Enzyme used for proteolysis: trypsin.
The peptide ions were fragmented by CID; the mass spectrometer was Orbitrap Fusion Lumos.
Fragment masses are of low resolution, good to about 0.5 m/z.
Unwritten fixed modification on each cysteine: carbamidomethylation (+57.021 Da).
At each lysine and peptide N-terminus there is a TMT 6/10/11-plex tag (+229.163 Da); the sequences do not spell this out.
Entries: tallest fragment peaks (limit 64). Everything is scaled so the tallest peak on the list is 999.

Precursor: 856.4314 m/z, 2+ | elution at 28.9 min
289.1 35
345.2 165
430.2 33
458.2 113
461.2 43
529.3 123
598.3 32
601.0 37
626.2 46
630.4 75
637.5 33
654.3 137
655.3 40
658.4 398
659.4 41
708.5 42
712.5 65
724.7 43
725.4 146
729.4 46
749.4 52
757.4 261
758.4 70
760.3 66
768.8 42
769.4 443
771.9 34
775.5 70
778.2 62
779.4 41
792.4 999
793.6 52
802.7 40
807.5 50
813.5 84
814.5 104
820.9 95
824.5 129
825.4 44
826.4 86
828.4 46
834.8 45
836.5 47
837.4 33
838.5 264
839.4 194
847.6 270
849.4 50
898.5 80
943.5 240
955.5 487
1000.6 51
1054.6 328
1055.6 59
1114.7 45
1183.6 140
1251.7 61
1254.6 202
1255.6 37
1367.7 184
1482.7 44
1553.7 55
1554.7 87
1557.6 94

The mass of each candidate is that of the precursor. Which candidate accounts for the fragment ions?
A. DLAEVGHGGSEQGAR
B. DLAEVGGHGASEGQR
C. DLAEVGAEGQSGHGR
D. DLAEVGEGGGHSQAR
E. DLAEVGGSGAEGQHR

The peptide is DLAEVGEGGGHSQAR (D). The b and y ion matches total 13 for A, 13 for B, 13 for C, 22 for D and 14 for E.

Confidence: very strong
Ion assignments:
461.2: y4
598.3: y5
655.3: y6
712.5: y7
769.4: y8
898.5: y9
955.5: y10
1054.6: y11
1183.6: y12
1254.6: y13
1367.7: y14
345.2: b1
458.2: b2
529.3: b3
658.4: b4
757.4: b5
814.5: b6
943.5: b7
1000.6: b8
1251.7: b11
637.5: y6-H2O
430.2: a2
630.4: a4
729.4: a5
847.6: prec-H2O(2+)
659.4: b4 isotope
758.4: b5 isotope
1055.6: y11 isotope
1255.6: y13 isotope